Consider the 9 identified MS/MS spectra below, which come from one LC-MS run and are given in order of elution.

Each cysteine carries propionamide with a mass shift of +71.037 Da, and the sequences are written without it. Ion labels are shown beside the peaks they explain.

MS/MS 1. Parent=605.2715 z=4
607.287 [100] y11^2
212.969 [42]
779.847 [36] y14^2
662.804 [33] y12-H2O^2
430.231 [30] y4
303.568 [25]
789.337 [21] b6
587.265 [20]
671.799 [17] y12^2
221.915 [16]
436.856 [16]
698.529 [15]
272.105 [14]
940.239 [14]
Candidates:
- LKECEDASEEPEEKDANPGEK (90%)
Monoisotopic mass: 2417.0540 Da; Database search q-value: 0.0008; Protein: Large neutral amino acids transporter small subunit 4 (SLC43A2, Q0VCM6)

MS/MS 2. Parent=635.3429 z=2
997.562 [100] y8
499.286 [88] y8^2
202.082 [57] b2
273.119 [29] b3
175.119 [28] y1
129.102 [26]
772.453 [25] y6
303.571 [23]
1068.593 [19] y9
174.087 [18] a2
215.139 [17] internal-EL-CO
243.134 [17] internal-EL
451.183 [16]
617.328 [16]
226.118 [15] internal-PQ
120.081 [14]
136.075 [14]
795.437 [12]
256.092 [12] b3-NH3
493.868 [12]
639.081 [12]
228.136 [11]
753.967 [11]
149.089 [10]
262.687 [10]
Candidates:
- NSAPQEELLLR (90%)
Monoisotopic mass: 1268.6725 Da; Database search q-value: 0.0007; Protein: Glucose-fructose oxidoreductase domain-containing protein 2 (GFOD2, Q5BIP5)

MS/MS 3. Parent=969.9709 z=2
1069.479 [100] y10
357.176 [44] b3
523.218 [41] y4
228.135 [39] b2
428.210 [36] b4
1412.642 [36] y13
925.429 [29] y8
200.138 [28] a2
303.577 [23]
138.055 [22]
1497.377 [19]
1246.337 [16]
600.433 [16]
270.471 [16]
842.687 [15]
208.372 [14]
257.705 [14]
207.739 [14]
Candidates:
- NLEAVETLGSTSTICSDK (90%)
Monoisotopic mass: 1937.9252 Da; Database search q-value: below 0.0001

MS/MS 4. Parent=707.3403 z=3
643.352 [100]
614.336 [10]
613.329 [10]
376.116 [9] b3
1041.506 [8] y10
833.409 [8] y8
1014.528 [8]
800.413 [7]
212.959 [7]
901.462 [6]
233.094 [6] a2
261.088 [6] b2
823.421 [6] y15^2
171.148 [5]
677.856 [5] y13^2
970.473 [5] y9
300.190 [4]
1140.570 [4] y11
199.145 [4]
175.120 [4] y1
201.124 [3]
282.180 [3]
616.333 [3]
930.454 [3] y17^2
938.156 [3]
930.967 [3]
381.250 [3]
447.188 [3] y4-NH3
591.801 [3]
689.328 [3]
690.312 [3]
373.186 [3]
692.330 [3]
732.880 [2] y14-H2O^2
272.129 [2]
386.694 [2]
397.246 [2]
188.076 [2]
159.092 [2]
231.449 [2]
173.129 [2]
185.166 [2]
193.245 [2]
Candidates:
- MEDVYQTLVAHGQALDSSR (99%)
Monoisotopic mass: 2119.0004 Da; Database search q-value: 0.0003; Protein: Breast cancer anti-estrogen resistance protein 1 (BCAR1, Q29RQ6)

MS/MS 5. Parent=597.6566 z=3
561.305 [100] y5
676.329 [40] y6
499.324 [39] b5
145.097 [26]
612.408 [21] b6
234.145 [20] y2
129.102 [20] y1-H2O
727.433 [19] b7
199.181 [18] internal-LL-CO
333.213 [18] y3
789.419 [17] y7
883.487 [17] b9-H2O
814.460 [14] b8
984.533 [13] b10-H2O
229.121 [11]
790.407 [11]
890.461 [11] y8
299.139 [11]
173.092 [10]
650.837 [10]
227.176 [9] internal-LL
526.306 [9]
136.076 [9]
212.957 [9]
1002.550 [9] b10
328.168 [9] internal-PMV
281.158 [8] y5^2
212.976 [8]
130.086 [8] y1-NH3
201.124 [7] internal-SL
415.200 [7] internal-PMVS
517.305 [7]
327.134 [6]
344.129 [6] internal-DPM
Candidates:
- KGSLLIDSSTIDPMVSK (99%)
Monoisotopic mass: 1789.9496 Da; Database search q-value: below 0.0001; Protein: 3-hydroxyisobutyrate dehydrogenase, mitochondrial (HIBADH, Q2HJD7)

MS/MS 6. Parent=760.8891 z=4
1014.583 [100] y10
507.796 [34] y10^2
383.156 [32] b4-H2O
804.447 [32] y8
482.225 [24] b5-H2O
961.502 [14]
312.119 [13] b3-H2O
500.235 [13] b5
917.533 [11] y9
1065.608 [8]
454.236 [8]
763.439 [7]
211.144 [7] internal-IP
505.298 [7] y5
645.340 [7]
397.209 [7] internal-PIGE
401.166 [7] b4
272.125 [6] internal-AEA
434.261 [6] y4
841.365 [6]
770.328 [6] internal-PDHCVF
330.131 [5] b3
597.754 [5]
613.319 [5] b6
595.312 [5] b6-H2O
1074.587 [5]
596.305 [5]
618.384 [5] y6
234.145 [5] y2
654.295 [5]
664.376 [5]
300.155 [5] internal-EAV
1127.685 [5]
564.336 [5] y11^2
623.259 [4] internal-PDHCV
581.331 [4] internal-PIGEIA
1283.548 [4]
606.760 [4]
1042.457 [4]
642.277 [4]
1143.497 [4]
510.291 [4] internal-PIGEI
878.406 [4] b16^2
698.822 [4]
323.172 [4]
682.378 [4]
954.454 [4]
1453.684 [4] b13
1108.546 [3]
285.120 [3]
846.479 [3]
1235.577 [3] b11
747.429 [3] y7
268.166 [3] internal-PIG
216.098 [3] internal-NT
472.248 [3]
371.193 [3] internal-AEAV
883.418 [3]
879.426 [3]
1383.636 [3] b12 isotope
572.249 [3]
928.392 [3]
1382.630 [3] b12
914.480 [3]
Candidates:
- EAEAVIPDHCVFASNTSALPIGEIATVSK (99%)
Monoisotopic mass: 3039.5223 Da; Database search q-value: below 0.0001

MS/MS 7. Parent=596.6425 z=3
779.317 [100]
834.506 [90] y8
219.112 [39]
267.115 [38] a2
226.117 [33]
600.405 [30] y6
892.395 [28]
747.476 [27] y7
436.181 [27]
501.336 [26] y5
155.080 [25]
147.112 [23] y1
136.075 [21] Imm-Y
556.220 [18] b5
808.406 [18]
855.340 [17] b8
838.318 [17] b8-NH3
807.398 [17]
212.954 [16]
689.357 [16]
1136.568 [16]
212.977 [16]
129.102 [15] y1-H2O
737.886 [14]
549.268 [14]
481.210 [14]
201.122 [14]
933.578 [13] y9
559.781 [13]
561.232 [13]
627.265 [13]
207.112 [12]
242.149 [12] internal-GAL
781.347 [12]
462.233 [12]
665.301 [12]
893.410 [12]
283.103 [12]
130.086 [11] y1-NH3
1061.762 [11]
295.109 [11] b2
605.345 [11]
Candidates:
- YMGGFANNVSFVGALLK (99%)
Monoisotopic mass: 1786.9076 Da; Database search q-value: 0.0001; Protein: NADH dehydrogenase [ubiquinone] 1 beta subcomplex subunit 3 (NDUFB3, Q02365)

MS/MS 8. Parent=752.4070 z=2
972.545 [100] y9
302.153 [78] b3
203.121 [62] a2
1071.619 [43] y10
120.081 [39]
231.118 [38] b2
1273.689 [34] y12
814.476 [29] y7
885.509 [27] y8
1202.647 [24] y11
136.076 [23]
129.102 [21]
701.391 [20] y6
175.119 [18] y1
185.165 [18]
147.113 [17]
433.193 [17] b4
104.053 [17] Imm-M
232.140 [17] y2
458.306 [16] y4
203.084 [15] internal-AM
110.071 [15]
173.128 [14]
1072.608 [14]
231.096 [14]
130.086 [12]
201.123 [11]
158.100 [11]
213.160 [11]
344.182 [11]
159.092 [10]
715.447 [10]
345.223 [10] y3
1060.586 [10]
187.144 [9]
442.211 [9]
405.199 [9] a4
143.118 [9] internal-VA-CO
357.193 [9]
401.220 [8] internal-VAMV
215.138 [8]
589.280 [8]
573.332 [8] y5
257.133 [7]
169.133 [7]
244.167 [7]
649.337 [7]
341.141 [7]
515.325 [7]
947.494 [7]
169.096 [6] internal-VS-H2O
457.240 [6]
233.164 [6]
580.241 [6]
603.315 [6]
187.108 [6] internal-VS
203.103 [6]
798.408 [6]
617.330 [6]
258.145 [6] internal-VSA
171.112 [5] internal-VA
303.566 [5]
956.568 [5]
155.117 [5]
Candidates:
- MVAMVSALQDLIGR (99%)
Monoisotopic mass: 1502.7949 Da; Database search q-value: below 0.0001; Protein: CDK5 regulatory subunit associated protein 3 (CDK5RAP3, Q0VCV3)

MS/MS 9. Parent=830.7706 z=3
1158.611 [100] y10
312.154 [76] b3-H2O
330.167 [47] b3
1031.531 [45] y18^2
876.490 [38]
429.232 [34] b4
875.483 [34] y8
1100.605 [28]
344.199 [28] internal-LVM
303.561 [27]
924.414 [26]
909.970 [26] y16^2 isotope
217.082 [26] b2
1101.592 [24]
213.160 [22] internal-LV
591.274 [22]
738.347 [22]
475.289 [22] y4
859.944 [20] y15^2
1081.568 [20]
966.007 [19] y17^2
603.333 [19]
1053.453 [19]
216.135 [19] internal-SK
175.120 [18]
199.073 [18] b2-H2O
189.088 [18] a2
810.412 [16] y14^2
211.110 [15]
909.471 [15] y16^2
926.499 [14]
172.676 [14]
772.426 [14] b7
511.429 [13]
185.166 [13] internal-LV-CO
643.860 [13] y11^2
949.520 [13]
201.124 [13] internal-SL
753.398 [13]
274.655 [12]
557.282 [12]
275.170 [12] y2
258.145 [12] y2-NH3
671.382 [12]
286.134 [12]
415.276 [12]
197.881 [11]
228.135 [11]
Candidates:
- DTLVMLVVDMSKPWTALDSLQK (99%)
Monoisotopic mass: 2489.2910 Da; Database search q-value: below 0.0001; Protein: Dynein light intermediate chain (DYNC1LI1, A0AAA9T781)

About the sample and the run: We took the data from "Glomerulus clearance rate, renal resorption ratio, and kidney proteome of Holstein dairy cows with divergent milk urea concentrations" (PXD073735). Sampled organism(s): Bos taurus. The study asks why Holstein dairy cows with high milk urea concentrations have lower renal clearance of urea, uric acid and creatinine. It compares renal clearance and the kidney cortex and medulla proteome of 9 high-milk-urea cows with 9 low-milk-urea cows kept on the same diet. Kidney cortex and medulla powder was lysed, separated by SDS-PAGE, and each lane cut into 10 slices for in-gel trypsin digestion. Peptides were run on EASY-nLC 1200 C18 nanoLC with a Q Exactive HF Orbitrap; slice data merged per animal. Experimental condition: strain: German Holstein; material: kidney cortex and medulla; medium: total mixed ration, 15% crude protein. Digestion protease: trypsin. Measurements were performed with Q Exactive HF as the instrument.